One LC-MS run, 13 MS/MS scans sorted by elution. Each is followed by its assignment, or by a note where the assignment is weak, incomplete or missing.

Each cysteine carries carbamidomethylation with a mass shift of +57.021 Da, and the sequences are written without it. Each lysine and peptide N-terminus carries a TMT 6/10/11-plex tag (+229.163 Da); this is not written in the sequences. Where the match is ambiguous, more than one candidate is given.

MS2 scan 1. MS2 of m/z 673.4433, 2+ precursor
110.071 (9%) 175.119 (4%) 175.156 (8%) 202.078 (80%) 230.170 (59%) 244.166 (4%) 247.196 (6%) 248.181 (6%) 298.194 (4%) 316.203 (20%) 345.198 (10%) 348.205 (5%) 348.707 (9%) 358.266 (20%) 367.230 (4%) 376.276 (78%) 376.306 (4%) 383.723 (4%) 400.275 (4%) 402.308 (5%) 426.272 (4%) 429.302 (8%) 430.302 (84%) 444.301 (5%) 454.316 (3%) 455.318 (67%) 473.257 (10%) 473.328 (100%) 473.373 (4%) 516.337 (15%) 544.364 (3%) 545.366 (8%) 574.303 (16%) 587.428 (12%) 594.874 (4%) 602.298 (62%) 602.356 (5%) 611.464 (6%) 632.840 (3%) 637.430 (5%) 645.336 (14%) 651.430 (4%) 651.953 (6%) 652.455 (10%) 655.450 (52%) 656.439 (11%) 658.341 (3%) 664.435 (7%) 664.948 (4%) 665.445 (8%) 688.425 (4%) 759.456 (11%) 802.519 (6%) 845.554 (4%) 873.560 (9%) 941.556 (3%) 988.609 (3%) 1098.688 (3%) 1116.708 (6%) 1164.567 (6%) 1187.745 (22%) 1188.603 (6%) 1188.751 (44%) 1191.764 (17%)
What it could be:
1. KAGSAPK (0.90)
Modifications: only the fixed ones; Intensity explained: 39%; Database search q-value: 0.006
Ions assigned: {"230.170": "intact tag", "316.203": "y4²⁺", "358.266": "y1-H2O", "376.276": "y1", "455.318": "y2-H2O", "473.328": "y2", "544.364": "y3", "587.428": "b1", "664.435": "p-H2O²⁺", "688.425": "y5", "759.456": "y6", "802.519": "b4", "873.560": "b5"}

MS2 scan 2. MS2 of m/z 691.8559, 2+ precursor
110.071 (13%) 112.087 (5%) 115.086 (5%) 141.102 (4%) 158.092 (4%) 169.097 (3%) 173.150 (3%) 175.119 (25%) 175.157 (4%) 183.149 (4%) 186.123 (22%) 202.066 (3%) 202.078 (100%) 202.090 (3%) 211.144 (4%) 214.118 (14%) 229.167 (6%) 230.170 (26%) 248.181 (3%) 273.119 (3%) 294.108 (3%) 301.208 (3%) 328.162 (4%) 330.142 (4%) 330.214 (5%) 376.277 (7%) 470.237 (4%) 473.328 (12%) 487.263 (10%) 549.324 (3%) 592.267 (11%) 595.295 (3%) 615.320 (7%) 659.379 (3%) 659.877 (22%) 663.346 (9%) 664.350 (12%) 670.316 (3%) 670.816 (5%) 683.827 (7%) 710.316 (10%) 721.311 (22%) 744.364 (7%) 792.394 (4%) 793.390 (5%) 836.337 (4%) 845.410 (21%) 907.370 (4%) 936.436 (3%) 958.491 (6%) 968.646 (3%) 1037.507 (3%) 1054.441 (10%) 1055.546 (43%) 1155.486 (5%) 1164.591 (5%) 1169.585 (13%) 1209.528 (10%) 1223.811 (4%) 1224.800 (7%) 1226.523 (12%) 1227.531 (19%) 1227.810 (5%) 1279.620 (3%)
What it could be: no reliable match

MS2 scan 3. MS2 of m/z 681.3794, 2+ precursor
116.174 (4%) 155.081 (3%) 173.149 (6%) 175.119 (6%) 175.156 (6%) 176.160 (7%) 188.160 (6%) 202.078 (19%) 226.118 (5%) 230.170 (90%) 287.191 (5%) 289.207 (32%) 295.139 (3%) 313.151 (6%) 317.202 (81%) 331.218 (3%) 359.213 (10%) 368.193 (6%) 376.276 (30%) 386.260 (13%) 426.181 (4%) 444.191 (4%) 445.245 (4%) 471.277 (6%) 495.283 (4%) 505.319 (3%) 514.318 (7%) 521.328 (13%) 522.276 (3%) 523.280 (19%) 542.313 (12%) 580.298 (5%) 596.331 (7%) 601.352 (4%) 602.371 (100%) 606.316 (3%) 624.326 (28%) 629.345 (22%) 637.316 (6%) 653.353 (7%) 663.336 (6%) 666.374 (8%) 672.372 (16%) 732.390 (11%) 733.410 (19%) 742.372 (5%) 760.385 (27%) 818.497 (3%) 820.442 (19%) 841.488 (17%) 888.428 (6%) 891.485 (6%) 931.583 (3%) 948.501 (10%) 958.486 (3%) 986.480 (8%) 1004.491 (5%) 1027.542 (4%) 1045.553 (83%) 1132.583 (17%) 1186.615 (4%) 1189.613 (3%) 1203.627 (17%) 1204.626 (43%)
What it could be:
1. SPGASMPEK (0.99)
Modifications: only the fixed ones; Intensity explained: 68%; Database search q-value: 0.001
Ions assigned: {"155.081": "int. PG", "226.118": "int. PGA", "230.170": "intact tag", "289.207": "a1", "313.151": "int. PGAS", "317.202": "b1", "376.276": "y1", "386.260": "a2", "444.191": "int. PGASM", "471.277": "b3", "505.319": "y2", "514.318": "a4", "523.280": "y8²⁺", "542.313": "b4", "601.352": "a5", "602.371": "y3", "629.345": "b5", "672.372": "p-H2O²⁺", "732.390": "a6", "733.410": "y4", "742.372": "b6-H2O", "760.385": "b6", "820.442": "y5", "891.485": "y6", "948.501": "y7", "958.486": "a8", "986.480": "b8", "1027.542": "y8-H2O", "1045.553": "y8"}

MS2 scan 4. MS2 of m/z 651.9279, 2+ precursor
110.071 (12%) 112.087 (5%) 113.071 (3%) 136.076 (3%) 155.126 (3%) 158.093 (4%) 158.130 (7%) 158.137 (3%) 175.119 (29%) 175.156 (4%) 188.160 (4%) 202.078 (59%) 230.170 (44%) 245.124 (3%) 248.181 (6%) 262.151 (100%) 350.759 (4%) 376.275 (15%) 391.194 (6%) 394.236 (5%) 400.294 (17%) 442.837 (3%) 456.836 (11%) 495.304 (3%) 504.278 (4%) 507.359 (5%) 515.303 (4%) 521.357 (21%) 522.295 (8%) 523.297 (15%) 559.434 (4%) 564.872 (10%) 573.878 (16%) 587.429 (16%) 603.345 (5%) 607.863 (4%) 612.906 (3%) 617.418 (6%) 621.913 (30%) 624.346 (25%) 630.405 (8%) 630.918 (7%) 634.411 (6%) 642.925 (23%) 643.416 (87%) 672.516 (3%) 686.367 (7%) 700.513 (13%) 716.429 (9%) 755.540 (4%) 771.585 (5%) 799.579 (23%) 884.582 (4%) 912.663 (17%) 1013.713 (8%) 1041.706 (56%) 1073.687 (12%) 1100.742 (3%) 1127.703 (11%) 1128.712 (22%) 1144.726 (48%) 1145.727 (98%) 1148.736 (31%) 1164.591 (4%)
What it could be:
1. KLVIESR (0.90)
Modifications: only the fixed ones; Intensity explained: 49%; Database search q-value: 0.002
Ions assigned: {"112.087": "immonium R-NH3", "158.093": "y1-NH3", "175.119": "y1", "230.170": "intact tag", "245.124": "y2-NH3", "262.151": "y2", "391.194": "y3", "456.836": "b4²⁺", "504.278": "y4", "521.357": "b5²⁺", "559.434": "a1", "564.872": "b6²⁺", "587.429": "b1", "603.345": "y5", "642.925": "p-H2O²⁺", "643.416": "p-NH3²⁺", "672.516": "a2", "700.513": "b2", "716.429": "y6", "771.585": "a3", "799.579": "b3", "912.663": "b4", "1013.713": "a5", "1041.706": "b5"}

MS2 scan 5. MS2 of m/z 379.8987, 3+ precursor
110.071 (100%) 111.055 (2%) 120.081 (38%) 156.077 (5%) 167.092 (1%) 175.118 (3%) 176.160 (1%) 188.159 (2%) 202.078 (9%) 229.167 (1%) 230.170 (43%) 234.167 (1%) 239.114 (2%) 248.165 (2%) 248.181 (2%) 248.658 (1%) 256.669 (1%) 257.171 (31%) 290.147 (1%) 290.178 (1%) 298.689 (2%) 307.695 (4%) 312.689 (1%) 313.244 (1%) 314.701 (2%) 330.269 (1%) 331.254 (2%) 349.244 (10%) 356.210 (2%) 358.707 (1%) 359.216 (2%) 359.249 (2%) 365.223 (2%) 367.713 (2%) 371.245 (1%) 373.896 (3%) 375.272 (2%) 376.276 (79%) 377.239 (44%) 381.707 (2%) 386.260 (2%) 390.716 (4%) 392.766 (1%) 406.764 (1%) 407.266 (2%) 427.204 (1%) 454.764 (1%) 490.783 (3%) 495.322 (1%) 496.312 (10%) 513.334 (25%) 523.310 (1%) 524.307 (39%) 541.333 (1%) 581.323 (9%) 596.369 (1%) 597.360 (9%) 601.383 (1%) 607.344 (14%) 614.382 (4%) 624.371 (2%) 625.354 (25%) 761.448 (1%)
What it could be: no reliable match

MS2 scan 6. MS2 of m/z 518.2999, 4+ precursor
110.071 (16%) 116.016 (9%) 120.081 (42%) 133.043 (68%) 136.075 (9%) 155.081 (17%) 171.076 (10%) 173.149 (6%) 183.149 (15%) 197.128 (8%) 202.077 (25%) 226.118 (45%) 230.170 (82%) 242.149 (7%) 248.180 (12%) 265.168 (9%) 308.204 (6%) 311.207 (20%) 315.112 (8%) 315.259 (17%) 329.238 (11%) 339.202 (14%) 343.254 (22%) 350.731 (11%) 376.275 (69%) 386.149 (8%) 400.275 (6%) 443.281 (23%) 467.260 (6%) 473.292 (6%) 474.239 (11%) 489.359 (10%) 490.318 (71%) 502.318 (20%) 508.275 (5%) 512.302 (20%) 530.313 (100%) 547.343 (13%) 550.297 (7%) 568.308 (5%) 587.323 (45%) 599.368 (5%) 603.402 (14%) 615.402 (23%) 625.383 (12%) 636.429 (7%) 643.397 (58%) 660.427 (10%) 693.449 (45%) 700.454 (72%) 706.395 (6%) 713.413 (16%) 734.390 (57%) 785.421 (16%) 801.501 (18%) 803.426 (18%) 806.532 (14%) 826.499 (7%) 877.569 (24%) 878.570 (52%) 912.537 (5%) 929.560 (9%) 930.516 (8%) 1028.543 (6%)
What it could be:
1. VNSICPGAIQTPINK (0.99)
Modifications: only the fixed ones; Intensity explained: 58%; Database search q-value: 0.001
Ions assigned: {"133.043": "immonium C(cam)", "226.118": "int. PGA", "230.170": "intact tag", "242.149": "int. GAI", "315.112": "int. CPG", "329.238": "b1", "339.202": "int. PGAI", "350.731": "y4²⁺", "376.275": "y1", "386.149": "int. CPGA", "443.281": "b2", "467.260": "int. PGAIQ", "473.292": "y2-NH3", "490.318": "y2", "502.318": "a3", "512.302": "b3-H2O", "530.313": "b3", "568.308": "int. PGAIQT", "603.402": "y3", "615.402": "a4", "625.383": "b4-H2O", "643.397": "b4", "700.454": "y4", "785.421": "b5-H2O", "801.501": "y5", "803.426": "b5", "912.537": "y6-NH3", "929.560": "y6", "1028.543": "b8"}

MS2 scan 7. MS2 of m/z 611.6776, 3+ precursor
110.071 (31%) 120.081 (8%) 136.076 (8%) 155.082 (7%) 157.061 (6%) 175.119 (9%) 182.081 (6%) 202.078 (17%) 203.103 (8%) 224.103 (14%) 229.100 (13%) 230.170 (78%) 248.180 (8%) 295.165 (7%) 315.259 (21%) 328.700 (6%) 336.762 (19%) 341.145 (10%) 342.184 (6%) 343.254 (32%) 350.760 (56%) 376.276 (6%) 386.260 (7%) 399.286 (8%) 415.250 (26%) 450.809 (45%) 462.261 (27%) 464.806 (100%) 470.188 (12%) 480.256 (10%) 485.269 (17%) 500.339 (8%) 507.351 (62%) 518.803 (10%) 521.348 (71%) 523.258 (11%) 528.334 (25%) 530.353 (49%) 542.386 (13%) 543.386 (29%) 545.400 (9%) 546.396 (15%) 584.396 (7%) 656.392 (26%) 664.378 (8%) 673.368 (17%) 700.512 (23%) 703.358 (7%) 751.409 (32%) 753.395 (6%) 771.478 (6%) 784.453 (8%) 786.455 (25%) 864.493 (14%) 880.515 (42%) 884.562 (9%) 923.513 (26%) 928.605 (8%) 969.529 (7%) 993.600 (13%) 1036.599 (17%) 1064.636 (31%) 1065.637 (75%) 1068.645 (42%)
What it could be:
1. ANIQQNAISAIGFTR (0.90)
Modifications: only the fixed ones; Intensity explained: 19%; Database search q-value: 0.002
Ions assigned: {"120.081": "immonium F", "175.119": "y1", "230.170": "intact tag", "415.250": "b2", "480.256": "y4", "500.339": "a3", "528.334": "b3", "656.392": "b4", "664.378": "y6", "751.409": "y7", "784.453": "b5", "864.493": "y8", "969.529": "b7"}

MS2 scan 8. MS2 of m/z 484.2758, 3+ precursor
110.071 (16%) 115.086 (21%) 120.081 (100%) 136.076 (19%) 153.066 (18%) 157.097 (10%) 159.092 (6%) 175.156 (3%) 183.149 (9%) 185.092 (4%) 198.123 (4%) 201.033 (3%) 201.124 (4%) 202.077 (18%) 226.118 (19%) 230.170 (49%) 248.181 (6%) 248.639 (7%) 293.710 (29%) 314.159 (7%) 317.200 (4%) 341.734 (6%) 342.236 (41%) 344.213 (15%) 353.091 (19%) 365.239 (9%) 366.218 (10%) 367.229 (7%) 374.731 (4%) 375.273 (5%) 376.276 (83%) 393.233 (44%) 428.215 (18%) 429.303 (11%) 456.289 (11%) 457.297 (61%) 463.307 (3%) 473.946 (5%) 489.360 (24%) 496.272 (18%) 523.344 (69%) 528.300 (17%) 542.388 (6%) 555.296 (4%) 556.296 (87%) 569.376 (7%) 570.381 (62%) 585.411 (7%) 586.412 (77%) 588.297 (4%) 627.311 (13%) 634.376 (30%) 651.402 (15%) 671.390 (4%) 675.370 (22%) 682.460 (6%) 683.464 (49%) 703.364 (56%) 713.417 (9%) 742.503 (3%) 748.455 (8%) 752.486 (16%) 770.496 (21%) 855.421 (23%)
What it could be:
1. YYFPQFK (0.90)
Modifications: only the fixed ones; Intensity explained: 47%; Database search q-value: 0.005
Ions assigned: {"120.081": "immonium F", "136.076": "immonium Y", "198.123": "int. PQ-CO", "226.118": "int. PQ", "230.170": "intact tag", "365.239": "a1", "366.218": "y4-NH3²⁺", "374.731": "y4²⁺", "376.276": "y1", "393.233": "b1", "523.344": "y2", "528.300": "a2", "556.296": "b2", "634.376": "y3-NH3", "651.402": "y3", "675.370": "a3", "703.364": "b3", "748.455": "y4"}

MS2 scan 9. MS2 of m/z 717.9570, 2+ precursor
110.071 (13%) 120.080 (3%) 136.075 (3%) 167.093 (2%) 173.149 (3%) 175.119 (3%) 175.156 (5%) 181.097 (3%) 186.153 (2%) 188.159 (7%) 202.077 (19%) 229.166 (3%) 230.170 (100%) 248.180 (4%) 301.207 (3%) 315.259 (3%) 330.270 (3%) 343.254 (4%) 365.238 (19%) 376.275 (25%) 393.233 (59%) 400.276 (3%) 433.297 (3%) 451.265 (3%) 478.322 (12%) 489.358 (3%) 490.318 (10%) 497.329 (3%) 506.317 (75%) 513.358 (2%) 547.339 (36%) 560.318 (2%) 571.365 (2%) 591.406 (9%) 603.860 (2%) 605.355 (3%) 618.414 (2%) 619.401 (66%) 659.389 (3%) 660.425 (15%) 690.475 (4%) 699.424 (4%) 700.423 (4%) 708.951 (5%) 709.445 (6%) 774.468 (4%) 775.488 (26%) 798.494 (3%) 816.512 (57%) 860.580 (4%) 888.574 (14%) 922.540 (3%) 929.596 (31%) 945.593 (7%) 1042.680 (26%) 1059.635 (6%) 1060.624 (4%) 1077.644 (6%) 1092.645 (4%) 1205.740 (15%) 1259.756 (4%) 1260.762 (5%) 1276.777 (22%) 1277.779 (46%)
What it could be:
1. YLIVGLGNK (0.95)
Modifications: only the fixed ones; Intensity explained: 72%; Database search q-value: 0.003
Ions assigned: {"136.075": "immonium Y", "230.170": "intact tag", "365.238": "a1", "376.275": "y1", "393.233": "b1", "478.322": "a2", "490.318": "y2", "506.317": "b2", "547.339": "y3", "591.406": "a3", "619.401": "b3", "660.425": "y4", "700.423": "y5-NH3", "708.951": "p-H2O²⁺", "709.445": "p-NH3²⁺", "775.488": "b5", "816.512": "y6", "860.580": "a6", "888.574": "b6", "929.596": "y7", "945.593": "b7", "1042.680": "y8", "1059.635": "b8"}

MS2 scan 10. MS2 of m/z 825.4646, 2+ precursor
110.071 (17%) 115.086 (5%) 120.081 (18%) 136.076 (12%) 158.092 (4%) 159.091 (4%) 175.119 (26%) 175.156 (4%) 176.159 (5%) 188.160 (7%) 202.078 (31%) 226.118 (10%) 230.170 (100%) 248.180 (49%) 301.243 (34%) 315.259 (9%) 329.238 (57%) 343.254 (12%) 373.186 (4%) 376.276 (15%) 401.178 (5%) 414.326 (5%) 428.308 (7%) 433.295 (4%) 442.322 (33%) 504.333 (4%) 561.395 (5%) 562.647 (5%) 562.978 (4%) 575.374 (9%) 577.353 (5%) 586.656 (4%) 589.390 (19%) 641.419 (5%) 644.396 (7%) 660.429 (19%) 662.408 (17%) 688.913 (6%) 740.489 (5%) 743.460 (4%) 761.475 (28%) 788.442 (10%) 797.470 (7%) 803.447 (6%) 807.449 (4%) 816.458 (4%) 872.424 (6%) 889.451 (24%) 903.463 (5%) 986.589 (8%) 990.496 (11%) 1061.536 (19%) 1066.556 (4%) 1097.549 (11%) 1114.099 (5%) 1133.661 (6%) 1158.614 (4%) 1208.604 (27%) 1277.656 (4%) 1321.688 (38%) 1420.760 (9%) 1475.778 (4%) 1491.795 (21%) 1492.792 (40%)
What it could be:
1. VLFATPQFVNER (0.99)
Modifications: only the fixed ones; Intensity explained: 57%; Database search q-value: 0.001
Ions assigned: {"120.081": "immonium F", "158.092": "y1-NH3", "175.119": "y1", "226.118": "int. PQ", "230.170": "intact tag", "301.243": "a1", "329.238": "b1", "373.186": "int. PQF", "401.178": "y3-NH3", "414.326": "a2", "442.322": "b2", "561.395": "a3", "589.390": "b3", "660.429": "b4", "743.460": "b5-H2O", "761.475": "b5", "816.458": "p-H2O²⁺", "872.424": "y7-NH3", "889.451": "y7", "986.589": "b7", "990.496": "y8", "1061.536": "y9", "1133.661": "b8", "1208.604": "y10", "1321.688": "y11"}

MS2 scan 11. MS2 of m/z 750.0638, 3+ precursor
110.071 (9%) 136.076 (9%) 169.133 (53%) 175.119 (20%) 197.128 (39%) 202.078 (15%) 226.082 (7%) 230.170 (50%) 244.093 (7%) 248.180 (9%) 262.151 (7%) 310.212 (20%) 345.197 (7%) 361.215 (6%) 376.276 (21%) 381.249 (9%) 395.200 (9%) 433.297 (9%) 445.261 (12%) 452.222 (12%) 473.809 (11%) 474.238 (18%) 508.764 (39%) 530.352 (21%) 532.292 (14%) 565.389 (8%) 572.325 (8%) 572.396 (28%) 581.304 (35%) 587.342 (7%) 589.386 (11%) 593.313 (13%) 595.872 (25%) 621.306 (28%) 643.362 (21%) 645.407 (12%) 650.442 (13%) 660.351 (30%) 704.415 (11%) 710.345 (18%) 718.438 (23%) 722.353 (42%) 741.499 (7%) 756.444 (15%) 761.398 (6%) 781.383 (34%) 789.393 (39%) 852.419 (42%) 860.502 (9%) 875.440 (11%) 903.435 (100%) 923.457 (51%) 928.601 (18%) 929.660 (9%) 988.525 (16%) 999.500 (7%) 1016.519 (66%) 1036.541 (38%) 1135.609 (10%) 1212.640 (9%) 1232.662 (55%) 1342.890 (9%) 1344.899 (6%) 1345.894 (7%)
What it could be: unassigned

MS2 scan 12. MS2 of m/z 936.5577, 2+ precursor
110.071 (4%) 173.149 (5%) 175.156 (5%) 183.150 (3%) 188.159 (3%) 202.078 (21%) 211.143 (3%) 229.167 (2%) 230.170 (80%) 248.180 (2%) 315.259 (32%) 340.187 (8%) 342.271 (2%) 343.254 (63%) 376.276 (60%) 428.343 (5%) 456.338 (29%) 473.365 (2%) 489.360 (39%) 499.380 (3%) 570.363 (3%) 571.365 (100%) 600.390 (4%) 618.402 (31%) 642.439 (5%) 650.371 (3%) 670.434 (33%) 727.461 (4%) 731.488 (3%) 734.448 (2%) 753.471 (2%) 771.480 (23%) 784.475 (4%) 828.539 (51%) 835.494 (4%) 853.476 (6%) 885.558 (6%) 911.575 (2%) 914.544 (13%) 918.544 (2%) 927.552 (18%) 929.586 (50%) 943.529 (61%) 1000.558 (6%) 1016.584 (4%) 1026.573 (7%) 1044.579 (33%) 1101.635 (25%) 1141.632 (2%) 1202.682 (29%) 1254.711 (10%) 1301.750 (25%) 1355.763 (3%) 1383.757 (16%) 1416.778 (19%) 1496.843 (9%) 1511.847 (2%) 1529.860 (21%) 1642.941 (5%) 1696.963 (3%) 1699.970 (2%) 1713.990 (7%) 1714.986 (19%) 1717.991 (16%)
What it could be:
1. IIDVTGSEPIEIK (0.99)
Modifications: only the fixed ones; Intensity explained: 75%; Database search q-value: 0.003
Ions assigned: {"183.150": "int. PI-CO", "211.143": "int. PI", "230.170": "intact tag", "315.259": "a1", "340.187": "int. EPI", "343.254": "b1", "376.276": "y1", "428.343": "a2", "456.338": "b2", "489.360": "y2", "571.365": "b3", "600.390": "y3-H2O", "618.402": "y3", "642.439": "a4", "670.434": "b4", "731.488": "y4", "753.471": "b5-H2O", "771.480": "b5", "828.539": "y5", "927.552": "p-H2O²⁺", "1016.584": "a8", "1026.573": "b8-H2O", "1044.579": "b8", "1101.635": "y8", "1141.632": "b9", "1202.682": "y9", "1254.711": "b10", "1301.750": "y10", "1355.763": "a11", "1383.757": "b11", "1416.778": "y11", "1496.843": "b12", "1511.847": "y12-H2O", "1529.860": "y12"}

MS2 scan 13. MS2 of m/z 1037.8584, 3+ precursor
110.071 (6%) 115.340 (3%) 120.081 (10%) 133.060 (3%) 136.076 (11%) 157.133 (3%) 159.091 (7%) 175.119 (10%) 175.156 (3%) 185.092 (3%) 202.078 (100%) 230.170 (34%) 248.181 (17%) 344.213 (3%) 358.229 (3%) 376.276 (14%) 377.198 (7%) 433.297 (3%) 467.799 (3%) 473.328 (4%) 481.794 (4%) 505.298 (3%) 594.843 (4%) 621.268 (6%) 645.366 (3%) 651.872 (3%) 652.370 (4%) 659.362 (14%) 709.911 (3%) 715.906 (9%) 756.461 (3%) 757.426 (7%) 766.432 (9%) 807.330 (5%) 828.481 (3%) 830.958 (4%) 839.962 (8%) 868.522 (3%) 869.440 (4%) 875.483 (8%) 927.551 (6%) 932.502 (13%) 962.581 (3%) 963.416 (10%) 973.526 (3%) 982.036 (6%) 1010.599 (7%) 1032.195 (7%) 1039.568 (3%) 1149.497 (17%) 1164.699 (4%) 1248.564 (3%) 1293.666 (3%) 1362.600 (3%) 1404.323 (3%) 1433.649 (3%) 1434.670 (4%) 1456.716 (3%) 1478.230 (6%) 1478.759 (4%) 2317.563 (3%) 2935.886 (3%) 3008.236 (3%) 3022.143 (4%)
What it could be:
1. NNFKPEEITFANVWGVADEDMAR (0.99)
Modifications: only the fixed ones; Intensity explained: 44%; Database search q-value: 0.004
Ions assigned: {"120.081": "immonium F", "159.091": "immonium W", "175.119": "y1", "230.170": "intact tag", "344.213": "b1", "377.198": "y3", "481.794": "b4²⁺", "594.843": "b6²⁺", "621.268": "y5", "659.362": "b7²⁺", "715.906": "b8²⁺", "757.426": "b9-H2O²⁺", "766.432": "b9²⁺", "807.330": "y7", "830.958": "b10-H2O²⁺", "839.962": "b10²⁺", "875.483": "b11²⁺", "932.502": "b12²⁺", "962.581": "b4", "963.416": "y9", "973.526": "b13-NH3²⁺", "982.036": "b13²⁺", "1149.497": "y10", "1248.564": "y11", "1362.600": "y12", "1433.649": "y13"}

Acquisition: Organism of origin: Chryseobacterium sp. P567. A doxycycline-degrading bacterium, Chryseobacterium sp. WX1, was studied to understand the molecular basis of doxycycline degradation. Cells were grown in triplicate in degradation medium with or without doxycycline (50 mg/L) for 24 h, and proteomes were compared by TMT-labelled quantitative proteomics, with the pooled TMT sample fractionated into 14 runs. Protease used: trypsin. Data were collected with HCD fragmentation on Orbitrap Exploris 480.